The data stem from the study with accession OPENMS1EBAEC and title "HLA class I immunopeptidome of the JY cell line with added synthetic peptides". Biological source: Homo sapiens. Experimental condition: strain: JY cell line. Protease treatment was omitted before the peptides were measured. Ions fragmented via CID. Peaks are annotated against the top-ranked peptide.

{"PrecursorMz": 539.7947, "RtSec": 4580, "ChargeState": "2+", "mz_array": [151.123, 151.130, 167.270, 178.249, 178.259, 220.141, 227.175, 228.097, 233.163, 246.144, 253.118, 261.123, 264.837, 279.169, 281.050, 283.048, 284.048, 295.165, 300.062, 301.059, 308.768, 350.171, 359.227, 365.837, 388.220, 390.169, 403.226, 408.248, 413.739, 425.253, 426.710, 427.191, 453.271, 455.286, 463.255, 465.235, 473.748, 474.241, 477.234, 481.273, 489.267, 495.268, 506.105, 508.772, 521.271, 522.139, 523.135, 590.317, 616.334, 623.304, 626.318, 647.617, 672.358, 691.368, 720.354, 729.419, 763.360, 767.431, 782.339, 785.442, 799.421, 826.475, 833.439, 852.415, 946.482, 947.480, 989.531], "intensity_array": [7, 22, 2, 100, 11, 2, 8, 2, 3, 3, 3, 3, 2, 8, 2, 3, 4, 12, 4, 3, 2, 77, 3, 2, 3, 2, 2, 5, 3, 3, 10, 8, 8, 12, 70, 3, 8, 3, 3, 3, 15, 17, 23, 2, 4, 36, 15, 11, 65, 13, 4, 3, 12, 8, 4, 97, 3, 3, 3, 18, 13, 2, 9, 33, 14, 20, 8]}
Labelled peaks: y(2) at 253.12; y(3) at 350.17; y(4) at 463.26; y(5) at 626.32; y(7) at 852.42; b(2) at 227.18; b(4) at 453.27; b(5) at 616.33; b(6) at 729.42; b(7) at 826.48; b(8) at 989.53; y(8)-H2O at 947.48; int(PY) at 261.12; int(PEY) at 390.17; int(PEYLPY) at 763.36
Sequence: LLPEYLPYA - 0.99
Theoretical neutral mass: 1077.5746 Da | Mass error: +0.2 ppm | Intensity explained: 46% | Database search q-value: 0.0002 | Source protein: Activating molecule in BECN1-regulated autophagy protein 1 (AMBRA1, Q9C0C7) | Protein's organism: Homo sapiens | Order not fixed by the main ion series: P3-E4